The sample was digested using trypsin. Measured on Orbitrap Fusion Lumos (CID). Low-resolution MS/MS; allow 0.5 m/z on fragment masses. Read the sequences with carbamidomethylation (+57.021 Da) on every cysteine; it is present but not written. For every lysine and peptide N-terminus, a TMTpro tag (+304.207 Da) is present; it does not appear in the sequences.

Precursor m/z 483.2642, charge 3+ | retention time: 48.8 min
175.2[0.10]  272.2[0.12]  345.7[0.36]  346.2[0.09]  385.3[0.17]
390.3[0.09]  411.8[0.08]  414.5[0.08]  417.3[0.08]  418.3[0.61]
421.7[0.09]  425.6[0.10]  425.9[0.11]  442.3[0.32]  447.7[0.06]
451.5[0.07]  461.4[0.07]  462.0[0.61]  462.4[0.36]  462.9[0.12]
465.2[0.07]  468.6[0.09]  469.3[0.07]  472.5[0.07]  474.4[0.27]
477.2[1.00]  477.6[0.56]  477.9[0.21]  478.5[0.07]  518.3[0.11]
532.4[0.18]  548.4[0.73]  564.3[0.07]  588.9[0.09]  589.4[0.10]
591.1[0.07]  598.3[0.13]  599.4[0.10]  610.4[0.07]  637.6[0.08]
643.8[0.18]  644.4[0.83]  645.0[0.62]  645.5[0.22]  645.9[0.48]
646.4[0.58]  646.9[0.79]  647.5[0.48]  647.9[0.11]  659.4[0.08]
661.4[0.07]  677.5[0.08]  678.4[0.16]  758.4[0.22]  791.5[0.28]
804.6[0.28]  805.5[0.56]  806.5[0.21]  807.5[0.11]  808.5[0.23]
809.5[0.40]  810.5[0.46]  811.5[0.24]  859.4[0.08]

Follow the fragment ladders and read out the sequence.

The neutral mass calculated from the precursor m/z 483.2642 and charge 3+ is 1446.771 Da.

The y series goes from the C-terminus, and its starting value is water plus a proton (19.018):
y1 175.2: +156.2 = R
y2 272.2: +97.0 = P
y3 385.3: +113.1 = L/I
y5 598.3: +213.0 = a gap, perhaps G + R, or N + V
y6 758.4: +160.1 = C(+57.02)
y7 859.4: +101.0 = T
Delta mass, final y ion to intact peptide (MH+): 588.4 = a gap, perhaps F + H, or H + M(+15.99), or Q + R, after taking off the terminal +304.21

We read the b series from the N-terminus, starting from a proton (1.007):
b1 442.3: +441.3 = H with the terminal +304.21
b2 589.4: +147.1 = F

That gives HFTC[213.0]LPR; these steps do not settle the rest. I and L are not distinguished.

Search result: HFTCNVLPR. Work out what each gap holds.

213.0 = NV (calculated 213.111)
Whole peptide: calculated 1446.773 Da, measured 1446.771.

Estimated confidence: confident
Identified fragments:
y1	175.2
y2	272.2
b3++	345.7
y3	385.3
b4++	425.9
b1	442.3
p-H2O+++	477.2
b6++	532.4
b7++	588.9
b2	589.4
y5	598.3
b8++	637.6
y6	758.4
y7	859.4